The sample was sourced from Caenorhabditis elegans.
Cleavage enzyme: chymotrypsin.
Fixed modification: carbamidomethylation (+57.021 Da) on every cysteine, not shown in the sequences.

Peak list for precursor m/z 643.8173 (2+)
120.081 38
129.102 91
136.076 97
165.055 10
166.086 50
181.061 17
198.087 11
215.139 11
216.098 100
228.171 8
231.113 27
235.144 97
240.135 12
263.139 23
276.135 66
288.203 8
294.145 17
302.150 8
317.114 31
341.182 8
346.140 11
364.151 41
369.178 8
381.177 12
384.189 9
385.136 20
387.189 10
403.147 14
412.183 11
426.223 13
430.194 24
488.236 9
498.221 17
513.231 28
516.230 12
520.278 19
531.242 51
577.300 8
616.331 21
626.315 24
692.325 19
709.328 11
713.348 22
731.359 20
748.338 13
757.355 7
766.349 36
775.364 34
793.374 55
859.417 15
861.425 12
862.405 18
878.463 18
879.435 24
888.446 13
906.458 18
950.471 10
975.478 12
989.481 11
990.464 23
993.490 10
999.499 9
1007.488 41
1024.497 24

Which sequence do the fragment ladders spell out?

The neutral mass of the precursor (m/z 643.8173, 2+) is 1285.620 Da.

y series read C-terminus first; origin at water plus a proton (19.018):
y1 166.086: +147.068 = F
y2 294.145: +128.059 = Q
y3 381.177: +87.032 = S
y? 1024.497: +643.320 = unidentified residues
Beyond the last y ion, up to the whole peptide (MH+): 262.13 = maybe V + Y; order not shown

Starting from a proton (1.007), the b series reads from the N-terminus:
b2 263.139: +262.132 = maybe V + Y; order not shown
b4 520.278: +257.139 = maybe E + K, or R + T; order not shown
b5 577.300: +57.022 = G
b6 692.325: +115.025 = D
b7 793.374: +101.049 = T
b8 906.458: +113.084 = L/I
b9 993.490: +87.032 = S
Subtracting water and the last b ion from MH+: 275.13 = maybe F + Q, or K + M(+15.99); order not shown

Together the steps give [gap 262.132][gap 257.139]GDTLSQF, with each open stretch written as its mass. I and L are not distinguished.

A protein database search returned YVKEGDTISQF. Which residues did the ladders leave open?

YV accounts for the 262.132 gap (calc. 262.132).
KE accounts for the 257.139 gap (calc. 257.138).
Whole peptide: calculated 1285.619 Da, measured 1285.620.

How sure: 99%
Annotated peaks:
mz,ion
120.081,immonium F
136.076,immonium Y
166.086,y1
198.087,SQ-H2O internal
215.139,TI internal
216.098,SQ internal
228.171,VK internal
235.144,a2
263.139,b2
276.135,y2-H2O
294.145,y2
364.151,y3-NH3
381.177,y3
387.189,GDTI internal
403.147,EGDT internal
430.194,KEGD internal
520.278,b4
577.300,b5
692.325,b6
775.364,b7-H2O
793.374,b7
878.463,a8
888.446,b8-H2O
906.458,b8
975.478,b9-H2O
993.490,b9
1024.497,y9